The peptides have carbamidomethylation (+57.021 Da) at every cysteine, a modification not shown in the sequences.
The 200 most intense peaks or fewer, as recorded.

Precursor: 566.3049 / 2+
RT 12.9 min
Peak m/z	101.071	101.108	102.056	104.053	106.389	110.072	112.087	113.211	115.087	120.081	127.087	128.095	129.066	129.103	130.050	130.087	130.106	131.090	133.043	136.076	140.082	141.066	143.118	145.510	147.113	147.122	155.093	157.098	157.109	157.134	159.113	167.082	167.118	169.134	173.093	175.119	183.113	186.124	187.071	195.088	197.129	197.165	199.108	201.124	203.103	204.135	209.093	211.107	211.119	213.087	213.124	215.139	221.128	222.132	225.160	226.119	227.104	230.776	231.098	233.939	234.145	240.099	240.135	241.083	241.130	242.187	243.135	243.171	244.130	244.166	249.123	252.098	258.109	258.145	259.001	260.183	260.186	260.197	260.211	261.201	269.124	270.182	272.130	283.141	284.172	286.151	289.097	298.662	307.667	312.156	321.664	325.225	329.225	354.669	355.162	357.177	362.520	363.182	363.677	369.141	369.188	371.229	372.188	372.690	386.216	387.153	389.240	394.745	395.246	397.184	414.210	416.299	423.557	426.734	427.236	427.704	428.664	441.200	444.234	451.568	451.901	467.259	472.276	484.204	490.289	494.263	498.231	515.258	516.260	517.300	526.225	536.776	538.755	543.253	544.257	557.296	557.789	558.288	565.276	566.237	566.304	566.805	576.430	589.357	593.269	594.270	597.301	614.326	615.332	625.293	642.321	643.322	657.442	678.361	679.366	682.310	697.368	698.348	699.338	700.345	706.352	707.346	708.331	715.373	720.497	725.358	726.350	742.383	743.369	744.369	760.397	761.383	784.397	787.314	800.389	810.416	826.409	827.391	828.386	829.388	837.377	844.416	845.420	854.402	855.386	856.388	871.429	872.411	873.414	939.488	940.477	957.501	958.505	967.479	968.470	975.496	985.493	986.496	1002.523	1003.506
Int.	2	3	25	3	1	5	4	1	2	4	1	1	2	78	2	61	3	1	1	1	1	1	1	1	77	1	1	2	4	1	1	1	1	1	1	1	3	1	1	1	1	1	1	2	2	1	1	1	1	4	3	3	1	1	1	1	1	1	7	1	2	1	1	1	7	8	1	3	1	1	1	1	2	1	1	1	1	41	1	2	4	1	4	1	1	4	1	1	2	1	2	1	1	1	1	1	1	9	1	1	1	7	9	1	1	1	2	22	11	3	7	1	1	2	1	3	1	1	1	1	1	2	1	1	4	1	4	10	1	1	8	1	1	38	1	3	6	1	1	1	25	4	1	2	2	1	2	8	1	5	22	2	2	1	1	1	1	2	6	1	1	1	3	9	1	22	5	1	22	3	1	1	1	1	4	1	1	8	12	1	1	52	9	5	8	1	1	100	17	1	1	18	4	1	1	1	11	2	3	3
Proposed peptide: REQEVTELK, probability 99%
Elemental formula: C47H82N14O18
Bond coverage: 8 of 8
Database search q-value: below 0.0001
Source protein: Myosin-14 (Myh14, Q6URW6)
Taxon: Mus musculus
Measured neutral mass: 1130.595 Da
Identified fragments: [(101.071, "imm(Q)"), (101.108, "imm(K)"), (102.056, "imm(E)"), (112.087, "imm(R-NH3)"), (129.103, "y_1-H2O+"), (130.087, "y_1-NH3+"), (130.106, "y_1-H2O+ iso1"), (131.090, "y_1-NH3+ iso1"), (147.113, "y_1+"), (183.113, "int. VT-H2O"), (201.124, "int. VT"), (203.103, "int. TE-CO"), (213.087, "int. TE-H2O"), (215.139, "int. EL-CO"), (231.098, "int. TE"), (240.099, "int. EQ-H2O"), (242.187, "y_2-H2O+"), (243.135, "int. EL"), (243.171, "y_2-NH3+"), (258.109, "int. EQ"), (260.197, "y_2+"), (261.201, "y_2+ iso1"), (269.124, "b_2-NH3+"), (272.130, "b_4++"), (286.151, "b_2+"), (321.664, "b_5++"), (357.177, "int. QEV"), (363.182, "b_6-H2O++"), (363.677, "b_6-NH3++"), (369.141, "int. EQE-H2O"), (371.229, "y_3-H2O+"), (372.188, "b_6++"), (372.690, "b_6++ iso1"), (386.216, "a_3+"), (387.153, "int. EQE"), (389.240, "y_3+"), (397.184, "b_3-NH3+"), (414.210, "b_3+"), (427.704, "b_7-H2O++"), (472.276, "y_4-H2O+"), (490.289, "y_4+"), (515.258, "a_4+"), (516.260, "a_4+ iso1"), (526.225, "b_4-NH3+"), (543.253, "b_4+"), (544.257, "b_4+ iso1"), (557.296, "p-H2O++"), (557.789, "p-NH3++"), (558.288, "p-NH3++ iso1"), (566.304, "p++"), (566.805, "p++ iso1"), (589.357, "y_5+"), (614.326, "a_5+"), (615.332, "a_5+ iso1"), (625.293, "b_5-NH3+"), (642.321, "b_5+"), (643.322, "b_5+ iso1"), (715.373, "a_6+"), (725.358, "b_6-H2O+"), (743.369, "b_6+"), (744.369, "b_6+ iso1"), (844.416, "a_7+"), (845.420, "a_7+ iso1"), (854.402, "b_7-H2O+"), (855.386, "b_7-NH3+"), (856.388, "b_7-NH3+ iso1"), (872.411, "b_7+"), (873.414, "b_7+ iso1"), (957.501, "a_8+"), (958.505, "a_8+ iso1"), (967.479, "b_8-H2O+"), (968.470, "b_8-NH3+"), (975.496, "y_8+"), (985.493, "b_8+"), (986.496, "b_8+ iso1")]

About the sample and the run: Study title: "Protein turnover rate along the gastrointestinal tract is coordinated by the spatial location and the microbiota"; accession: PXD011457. Species sampled: Mus musculus. Sample conditions: fraction: SAX fraction pH 11. Proteolysis was carried out with trypsin. Which fragmentation method? HCD.